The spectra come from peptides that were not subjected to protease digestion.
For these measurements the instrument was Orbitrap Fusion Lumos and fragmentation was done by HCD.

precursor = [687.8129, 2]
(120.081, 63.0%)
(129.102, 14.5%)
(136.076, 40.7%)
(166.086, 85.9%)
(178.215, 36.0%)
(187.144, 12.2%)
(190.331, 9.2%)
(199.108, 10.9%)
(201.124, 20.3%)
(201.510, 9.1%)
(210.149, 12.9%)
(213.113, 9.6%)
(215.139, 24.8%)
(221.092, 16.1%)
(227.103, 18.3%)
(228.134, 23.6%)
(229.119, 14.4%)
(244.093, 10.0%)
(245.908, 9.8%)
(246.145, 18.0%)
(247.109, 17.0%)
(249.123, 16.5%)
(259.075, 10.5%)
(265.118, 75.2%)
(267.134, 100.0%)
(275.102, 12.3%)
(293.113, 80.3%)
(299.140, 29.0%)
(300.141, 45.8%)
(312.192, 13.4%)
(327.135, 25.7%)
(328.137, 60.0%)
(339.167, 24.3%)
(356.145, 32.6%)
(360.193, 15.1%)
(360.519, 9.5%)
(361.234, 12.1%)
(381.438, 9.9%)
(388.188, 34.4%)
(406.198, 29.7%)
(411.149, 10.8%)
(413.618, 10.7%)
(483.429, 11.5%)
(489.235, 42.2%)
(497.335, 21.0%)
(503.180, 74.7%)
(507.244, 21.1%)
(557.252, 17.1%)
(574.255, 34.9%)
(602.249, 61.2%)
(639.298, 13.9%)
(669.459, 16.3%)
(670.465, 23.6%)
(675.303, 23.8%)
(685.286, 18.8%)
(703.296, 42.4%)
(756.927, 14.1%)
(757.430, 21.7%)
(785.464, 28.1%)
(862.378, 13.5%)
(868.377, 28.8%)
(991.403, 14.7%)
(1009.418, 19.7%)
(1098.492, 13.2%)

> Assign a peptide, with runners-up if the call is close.
EYLTPEEM[+15.9949]VTF 0.99

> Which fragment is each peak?
120.081 = F immonium, 136.076 = Y immonium, 166.086 = y(1), 249.123 = y(2)-H2O, 265.118 = a(2), 267.134 = y(2), 275.102 = b(2)-H2O, 293.113 = b(2), 312.192 = internal-LTP, 356.145 = internal-PEE, 388.188 = b(3)-H2O, 406.198 = b(3), 489.235 = b(4)-H2O, 503.180 = internal-PEEM[+15.9949], 507.244 = b(4), 602.249 = internal-PEEM[+15.9949]V, 703.296 = internal-PEEM[+15.9949]VT, 862.378 = b(7), 868.377 = y(7), 991.403 = b(8)-H2O, 1009.418 = b(8)

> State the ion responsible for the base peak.
Identity of m/z 267.134: y(2) - the last 2 residues (TF), charge 1+.

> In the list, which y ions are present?
y1, y2 and y7.